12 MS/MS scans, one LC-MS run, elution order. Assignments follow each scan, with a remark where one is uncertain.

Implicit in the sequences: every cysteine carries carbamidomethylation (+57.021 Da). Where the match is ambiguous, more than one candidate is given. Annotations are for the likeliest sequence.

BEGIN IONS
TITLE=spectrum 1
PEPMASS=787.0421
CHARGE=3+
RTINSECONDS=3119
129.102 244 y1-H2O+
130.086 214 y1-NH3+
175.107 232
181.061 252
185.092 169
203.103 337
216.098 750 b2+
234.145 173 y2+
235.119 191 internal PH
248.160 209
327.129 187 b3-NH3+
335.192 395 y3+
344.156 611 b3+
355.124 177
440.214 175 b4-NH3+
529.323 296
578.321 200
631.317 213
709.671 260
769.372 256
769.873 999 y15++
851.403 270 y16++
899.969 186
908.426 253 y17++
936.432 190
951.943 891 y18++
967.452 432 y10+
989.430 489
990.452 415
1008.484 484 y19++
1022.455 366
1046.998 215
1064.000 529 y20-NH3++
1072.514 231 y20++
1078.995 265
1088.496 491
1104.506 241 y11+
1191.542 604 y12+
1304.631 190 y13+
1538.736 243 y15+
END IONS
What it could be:
#1 SQQLSNYPHISHGSACASVTSK	confident
Formula: C98H155N31O35S
Mass error: +0.9 ppm

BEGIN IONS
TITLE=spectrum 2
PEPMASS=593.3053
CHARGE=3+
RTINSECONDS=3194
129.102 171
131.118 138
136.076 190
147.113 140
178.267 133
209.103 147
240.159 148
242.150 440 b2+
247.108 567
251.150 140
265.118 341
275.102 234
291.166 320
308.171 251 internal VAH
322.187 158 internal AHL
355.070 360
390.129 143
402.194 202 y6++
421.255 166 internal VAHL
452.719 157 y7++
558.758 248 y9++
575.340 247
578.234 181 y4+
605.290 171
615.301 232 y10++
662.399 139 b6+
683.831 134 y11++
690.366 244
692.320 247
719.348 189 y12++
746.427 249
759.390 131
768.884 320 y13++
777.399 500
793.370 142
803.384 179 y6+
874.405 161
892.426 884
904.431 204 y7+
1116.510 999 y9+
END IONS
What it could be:
#1 LQVAHLPDTPKDQCR	confident
Formula: C75H124N24O24S
Mass error: -0.0 ppm
Organism: Saccharomyces cerevisiae

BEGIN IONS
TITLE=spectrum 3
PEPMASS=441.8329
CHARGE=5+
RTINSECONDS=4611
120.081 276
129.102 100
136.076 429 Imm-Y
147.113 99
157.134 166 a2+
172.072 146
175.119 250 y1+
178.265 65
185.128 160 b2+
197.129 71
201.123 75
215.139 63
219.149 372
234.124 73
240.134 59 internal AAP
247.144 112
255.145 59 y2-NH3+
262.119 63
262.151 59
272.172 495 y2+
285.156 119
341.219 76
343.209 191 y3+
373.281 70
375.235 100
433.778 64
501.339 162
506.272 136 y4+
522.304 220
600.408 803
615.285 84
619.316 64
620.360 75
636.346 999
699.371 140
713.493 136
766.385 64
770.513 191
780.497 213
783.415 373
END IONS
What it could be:
#1 LAAPHHWLLDKLSGCYAPR	fairly confident
Formula: C101H153N29O25S
Mass error: -1.4 ppm
Organism: Saccharomyces cerevisiae

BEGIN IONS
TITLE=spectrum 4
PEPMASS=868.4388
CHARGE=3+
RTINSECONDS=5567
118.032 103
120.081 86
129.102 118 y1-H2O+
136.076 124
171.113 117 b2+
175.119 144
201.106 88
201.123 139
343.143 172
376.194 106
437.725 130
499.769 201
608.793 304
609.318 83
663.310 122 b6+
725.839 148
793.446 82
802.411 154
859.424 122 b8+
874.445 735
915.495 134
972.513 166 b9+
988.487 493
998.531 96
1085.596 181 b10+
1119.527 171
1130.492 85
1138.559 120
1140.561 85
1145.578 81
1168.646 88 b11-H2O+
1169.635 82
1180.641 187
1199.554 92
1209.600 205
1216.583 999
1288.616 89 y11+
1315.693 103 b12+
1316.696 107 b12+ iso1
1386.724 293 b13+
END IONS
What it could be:
#1 VAPEEHPVLLTEAPM[Oxidation]NPKSN[Deamidated]REK	tentative
#2 VAPEEHPVLLTEAPM[Oxidation]N[Deamidated]PKSNREK	doubtful
#3 VAPEEHPVLLTEAPM[Oxidation]NPKSNR[Deamidated]EK	doubtful

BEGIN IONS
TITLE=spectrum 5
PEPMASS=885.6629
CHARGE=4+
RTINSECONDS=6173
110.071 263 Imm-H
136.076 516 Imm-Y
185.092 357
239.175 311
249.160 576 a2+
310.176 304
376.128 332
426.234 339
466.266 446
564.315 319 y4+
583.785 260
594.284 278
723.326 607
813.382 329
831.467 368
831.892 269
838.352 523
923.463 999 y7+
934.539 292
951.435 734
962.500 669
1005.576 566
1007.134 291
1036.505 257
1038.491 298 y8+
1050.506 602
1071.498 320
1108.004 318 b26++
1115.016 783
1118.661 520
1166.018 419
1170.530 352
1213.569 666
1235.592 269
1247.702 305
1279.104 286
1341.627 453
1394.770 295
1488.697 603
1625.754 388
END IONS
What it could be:
#1 IYDQFGADAVKNGGGGGGPGGPGAGGFHDPFDIFER picked at isotope +3	tentative
#2 IYDQFGADAVKN[Deamidated]GGGGGGPGGPGAGGFHDPFDIFER picked at isotope +2	doubtful

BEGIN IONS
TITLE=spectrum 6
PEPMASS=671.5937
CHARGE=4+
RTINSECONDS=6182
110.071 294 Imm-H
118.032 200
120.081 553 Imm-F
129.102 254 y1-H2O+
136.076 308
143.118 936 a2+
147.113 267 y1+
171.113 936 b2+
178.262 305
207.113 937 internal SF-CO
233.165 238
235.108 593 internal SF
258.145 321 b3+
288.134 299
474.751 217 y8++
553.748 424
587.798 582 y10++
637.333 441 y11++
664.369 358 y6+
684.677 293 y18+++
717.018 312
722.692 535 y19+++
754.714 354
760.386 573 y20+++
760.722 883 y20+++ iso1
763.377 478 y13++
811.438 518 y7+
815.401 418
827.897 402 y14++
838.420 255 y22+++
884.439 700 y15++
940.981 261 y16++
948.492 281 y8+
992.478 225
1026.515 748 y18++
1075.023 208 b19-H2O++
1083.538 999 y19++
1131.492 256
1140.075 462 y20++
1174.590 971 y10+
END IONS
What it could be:
#1 VASFLNGNIIEHDVPEHFFGELAK	confident
Formula: C124H183N31O36
Mass error: +0.6 ppm
Organism: Saccharomyces cerevisiae

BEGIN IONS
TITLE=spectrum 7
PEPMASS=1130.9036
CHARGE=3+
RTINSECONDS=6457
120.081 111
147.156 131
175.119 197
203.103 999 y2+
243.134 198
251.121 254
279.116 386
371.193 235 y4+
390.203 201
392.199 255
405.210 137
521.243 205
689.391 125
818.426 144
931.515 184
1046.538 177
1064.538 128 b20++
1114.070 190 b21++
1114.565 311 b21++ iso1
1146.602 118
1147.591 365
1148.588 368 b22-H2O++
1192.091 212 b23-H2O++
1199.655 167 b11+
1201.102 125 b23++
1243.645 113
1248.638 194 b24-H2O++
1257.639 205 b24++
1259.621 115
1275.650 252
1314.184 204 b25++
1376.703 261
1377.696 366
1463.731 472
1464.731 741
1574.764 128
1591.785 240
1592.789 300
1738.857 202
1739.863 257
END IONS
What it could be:
#1 HATRPPLPTLDTPSWNANSAVSSIIYETPAPS	fairly confident
Formula: C151H232N40O49
Mass error: -0.1 ppm
Organism: Saccharomyces cerevisiae

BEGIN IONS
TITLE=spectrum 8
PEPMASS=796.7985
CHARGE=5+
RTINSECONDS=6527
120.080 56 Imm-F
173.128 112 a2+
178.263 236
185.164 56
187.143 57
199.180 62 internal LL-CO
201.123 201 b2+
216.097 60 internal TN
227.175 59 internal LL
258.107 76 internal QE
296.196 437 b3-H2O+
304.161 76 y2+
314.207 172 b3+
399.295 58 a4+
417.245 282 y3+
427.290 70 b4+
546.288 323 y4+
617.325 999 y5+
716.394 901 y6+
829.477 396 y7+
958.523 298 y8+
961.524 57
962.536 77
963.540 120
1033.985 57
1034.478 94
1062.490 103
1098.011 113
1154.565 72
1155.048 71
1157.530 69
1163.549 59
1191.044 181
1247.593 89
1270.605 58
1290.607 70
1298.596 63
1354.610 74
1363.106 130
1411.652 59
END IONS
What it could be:
#1 ISLLGTEYFEDLLLHHHTSTNAGAADSQELVAEIRE	fairly confident
Formula: C174H271N47O60
Mass error: -1.0 ppm
Organism: Saccharomyces cerevisiae

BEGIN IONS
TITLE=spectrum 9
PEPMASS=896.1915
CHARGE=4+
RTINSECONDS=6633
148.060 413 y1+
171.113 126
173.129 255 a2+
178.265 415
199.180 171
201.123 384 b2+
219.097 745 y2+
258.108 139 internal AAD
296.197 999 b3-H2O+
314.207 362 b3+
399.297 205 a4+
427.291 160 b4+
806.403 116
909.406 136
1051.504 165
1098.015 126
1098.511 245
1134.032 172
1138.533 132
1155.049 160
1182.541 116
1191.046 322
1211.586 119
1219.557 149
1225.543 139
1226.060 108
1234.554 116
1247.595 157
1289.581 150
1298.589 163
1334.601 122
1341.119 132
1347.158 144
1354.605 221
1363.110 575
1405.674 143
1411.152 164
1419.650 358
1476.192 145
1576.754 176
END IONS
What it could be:
#1 ISLLGTEYFEDLLLHHHTSTNAGAADSQELVAE	tentative

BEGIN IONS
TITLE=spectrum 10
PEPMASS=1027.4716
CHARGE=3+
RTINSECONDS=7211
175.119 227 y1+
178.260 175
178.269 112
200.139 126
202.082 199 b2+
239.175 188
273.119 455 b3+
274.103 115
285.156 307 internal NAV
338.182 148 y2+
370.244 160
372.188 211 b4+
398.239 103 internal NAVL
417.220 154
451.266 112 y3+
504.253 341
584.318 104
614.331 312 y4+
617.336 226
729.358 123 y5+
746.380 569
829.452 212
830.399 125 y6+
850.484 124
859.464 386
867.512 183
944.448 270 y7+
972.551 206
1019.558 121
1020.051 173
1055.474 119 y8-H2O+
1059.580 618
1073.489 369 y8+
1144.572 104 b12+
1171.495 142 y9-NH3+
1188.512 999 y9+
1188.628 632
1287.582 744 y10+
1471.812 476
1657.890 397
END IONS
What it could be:
#1 SNAVLGLGDM[Oxidation]AVCFN[Deamidated]NLVDENTDYLYR	tentative
#2 SNAVLGLGDM[Oxidation]AVCFNN[Deamidated]LVDENTDYLYR	tentative
Organism: Saccharomyces cerevisiae

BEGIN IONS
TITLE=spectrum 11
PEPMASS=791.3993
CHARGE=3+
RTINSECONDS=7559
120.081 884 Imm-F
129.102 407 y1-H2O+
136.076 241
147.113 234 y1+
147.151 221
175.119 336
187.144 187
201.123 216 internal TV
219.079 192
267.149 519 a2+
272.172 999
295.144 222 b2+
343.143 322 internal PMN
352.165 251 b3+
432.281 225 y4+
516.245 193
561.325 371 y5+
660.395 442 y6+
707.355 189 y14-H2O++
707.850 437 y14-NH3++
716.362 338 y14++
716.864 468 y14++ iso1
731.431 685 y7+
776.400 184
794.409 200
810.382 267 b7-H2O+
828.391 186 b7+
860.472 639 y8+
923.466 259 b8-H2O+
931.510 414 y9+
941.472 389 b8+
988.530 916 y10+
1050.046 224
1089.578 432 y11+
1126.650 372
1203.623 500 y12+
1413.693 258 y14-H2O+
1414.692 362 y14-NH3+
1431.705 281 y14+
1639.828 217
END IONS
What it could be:
#1 FFGFETVLPMNTGAEAVETALK	confident
Formula: C109H166N24O33S
Mass error: -0.4 ppm
Organism: Saccharomyces cerevisiae

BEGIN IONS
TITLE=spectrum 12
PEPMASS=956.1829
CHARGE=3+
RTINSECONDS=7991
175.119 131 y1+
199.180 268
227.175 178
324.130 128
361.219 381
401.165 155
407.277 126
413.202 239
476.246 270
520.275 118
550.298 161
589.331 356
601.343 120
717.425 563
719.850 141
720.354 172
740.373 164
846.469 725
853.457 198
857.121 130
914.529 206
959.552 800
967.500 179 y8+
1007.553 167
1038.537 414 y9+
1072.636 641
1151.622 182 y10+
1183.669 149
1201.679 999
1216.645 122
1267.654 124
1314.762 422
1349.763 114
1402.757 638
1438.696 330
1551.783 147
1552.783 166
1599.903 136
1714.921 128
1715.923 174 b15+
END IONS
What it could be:
#1 PEVEQELAHILLTELLAYQFASPVR	tentative

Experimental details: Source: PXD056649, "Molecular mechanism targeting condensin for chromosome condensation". Organism(s): Saccharomyces cerevisiae. Enzyme used for proteolysis: trypsin. Note that the instrument was Orbitrap Fusion Lumos.